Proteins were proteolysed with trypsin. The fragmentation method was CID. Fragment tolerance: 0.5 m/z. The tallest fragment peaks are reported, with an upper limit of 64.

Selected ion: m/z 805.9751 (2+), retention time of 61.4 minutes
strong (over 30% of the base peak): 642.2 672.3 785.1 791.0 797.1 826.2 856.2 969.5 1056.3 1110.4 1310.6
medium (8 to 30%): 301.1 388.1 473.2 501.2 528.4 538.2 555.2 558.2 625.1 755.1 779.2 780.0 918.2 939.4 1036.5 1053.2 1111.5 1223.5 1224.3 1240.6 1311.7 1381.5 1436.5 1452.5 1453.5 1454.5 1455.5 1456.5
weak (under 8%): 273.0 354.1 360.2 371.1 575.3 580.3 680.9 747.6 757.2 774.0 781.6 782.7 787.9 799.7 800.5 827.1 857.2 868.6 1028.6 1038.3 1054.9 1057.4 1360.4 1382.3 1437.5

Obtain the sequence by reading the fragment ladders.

A precursor at m/z 805.9751 with charge 2+ means a neutral mass of 1609.936 Da.

Stepping through the y ions from the C-terminus, beginning from water plus a proton (19.018):
y(n) 371.1: +352.1 = an unresolved gap
y(n) 555.2: +184.1 = a gap that could be A + L/I, or P + S
y(n) 642.2: +87.0 = S
y(n) 755.1: +112.9 = L/I
y(n) 826.2: +71.1 = A
y(n) 939.4: +113.2 = L/I
y(n) 1053.2: +113.8 = N
y(n) 1110.4: +57.2 = G
y(n) 1310.6: +200.2 = a gap that could be A + E, or L/I + S, or T + V
From the last y ion to the intact peptide (MH+): 300.3 = A with the terminal +229.16

b ions, from the N-terminus, starting at a proton (1.007):
b1 301.1: +300.1 = A with the terminal +229.16
b2 388.1: +87.0 = S
b3 501.2: +113.1 = L/I
b4 558.2: +57.0 = G
b5 672.3: +114.1 = N
b6 785.1: +112.8 = L/I
b7 856.2: +71.1 = A
b8 969.5: +113.3 = L/I
b9 1056.3: +86.8 = S
b11 1240.6: +184.3 = a gap that could be A + L/I, or P + S
b13 1436.5: +195.9 = a gap that could be P + V
Gap between the last b ion and the whole peptide (MH+, less water): 156.4 = R

That gives [TMT6plex]-ASLGNLALS[184.3][195.9]R; these steps do not settle the rest. Mass does not tell L from I, so L stands for either.

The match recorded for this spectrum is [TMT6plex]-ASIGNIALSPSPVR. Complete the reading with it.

184.3 = PS (calculated 184.085)
195.9 = PV (calculated 196.121)
The whole peptide comes to 1609.935 Da, against 1609.936 measured.

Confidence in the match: almost certain, 99%
Peak annotations:
m/z 273.0: a1
m/z 301.1: b1
m/z 354.1: y3-NH3
m/z 360.2: a2
m/z 371.1: y3
m/z 388.1: b2
m/z 473.2: a3
m/z 501.2: b3
m/z 538.2: y5-NH3
m/z 555.2: y5
m/z 558.2: b4
m/z 625.1: y6-NH3
m/z 642.2: y6
m/z 672.3: b5
m/z 755.1: y7
m/z 757.2: a6
m/z 785.1: b6
m/z 797.1: precursor-H2O^2
m/z 826.2: y8
m/z 827.1: y8+i
m/z 856.2: b7
m/z 857.2: b7+i
m/z 939.4: y9
m/z 969.5: b8
m/z 1028.6: a9
m/z 1036.5: y10-NH3
m/z 1038.3: b9-H2O
m/z 1053.2: y10
m/z 1056.3: b9
m/z 1057.4: b9+i
m/z 1110.4: y11
m/z 1111.5: y11+i
m/z 1223.5: y12 or b11-NH3
m/z 1240.6: b11
m/z 1310.6: y13
m/z 1311.7: y13+i
m/z 1436.5: b13
m/z 1437.5: b13+i